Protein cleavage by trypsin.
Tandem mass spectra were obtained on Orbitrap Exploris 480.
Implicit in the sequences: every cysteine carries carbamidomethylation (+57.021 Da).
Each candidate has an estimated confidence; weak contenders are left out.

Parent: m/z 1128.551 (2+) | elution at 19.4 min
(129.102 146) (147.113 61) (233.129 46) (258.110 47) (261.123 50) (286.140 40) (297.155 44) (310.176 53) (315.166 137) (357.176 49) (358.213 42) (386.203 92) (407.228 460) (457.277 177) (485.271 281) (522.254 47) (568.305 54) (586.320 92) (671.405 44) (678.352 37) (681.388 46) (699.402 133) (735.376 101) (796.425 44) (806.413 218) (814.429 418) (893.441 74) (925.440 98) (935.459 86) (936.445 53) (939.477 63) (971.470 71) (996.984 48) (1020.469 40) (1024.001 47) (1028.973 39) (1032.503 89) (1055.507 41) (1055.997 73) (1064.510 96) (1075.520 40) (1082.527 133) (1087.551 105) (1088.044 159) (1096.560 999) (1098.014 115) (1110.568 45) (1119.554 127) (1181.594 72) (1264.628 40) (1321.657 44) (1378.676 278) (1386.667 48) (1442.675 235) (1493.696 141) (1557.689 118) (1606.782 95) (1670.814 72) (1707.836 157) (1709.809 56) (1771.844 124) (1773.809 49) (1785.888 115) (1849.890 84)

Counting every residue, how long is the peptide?
21 residues in total.

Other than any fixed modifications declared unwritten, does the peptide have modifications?
Yes; oxidation on M11.

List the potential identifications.
KADAVTLDGGM[Oxidation]VFEAGRDPYK [confident]

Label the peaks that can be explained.
y1-H2O at 129.102; y1 at 147.113; internal-PY-CO at 233.129; internal-ADA at 258.110; internal-PY at 261.123; internal-DAV at 286.140; b3-H2O at 297.155; y2 at 310.176; b3 at 315.166; internal-ADAV at 357.176; b4 at 386.203; y3 at 407.228; a5 at 457.277; b5 at 485.271; y4 at 522.254; b6-H2O at 568.305; b6 at 586.320; a7 at 671.405; y5 at 678.352; b7-H2O at 681.388; b7 at 699.402; y6 at 735.376; b8-H2O at 796.425; y7 at 806.413; b8 at 814.429; b18 2+ at 925.440; y8 at 935.459; y18-CH4SO 2+ at 939.477; y18 2+ at 971.470; y19-NH3 2+ at 1020.469; y20-CH4SO 2+ at 1032.503; b20 2+ at 1055.507; y20-NH3 2+ at 1055.997; y20 2+ at 1064.510; b11 at 1075.520; y9 at 1082.527; precursor-H2O 2+ at 1119.554; y10 at 1181.594; y11-CH4SO at 1264.628; b13 at 1321.657; y13-CH4SO at 1378.676; y13 at 1442.675; y14-CH4SO at 1493.696; y14 at 1557.689; y15-CH4SO at 1606.782; y16-CH4SO at 1707.836; y16 at 1771.844; b18 at 1849.890

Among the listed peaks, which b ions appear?
b3, b4, b5, b6, b7, b8, b11, b13, b18 and b20.

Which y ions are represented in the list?
y1, y2, y3, y4, y5, y6, y7, y8, y9, y10, y13, y14, y16, y18 and y20.

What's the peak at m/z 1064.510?
m/z 1064.510 is assigned as y20 2+, that is, the last 20 residues (ADAVTLDGGMVFEAGRDPYK), charge 2+.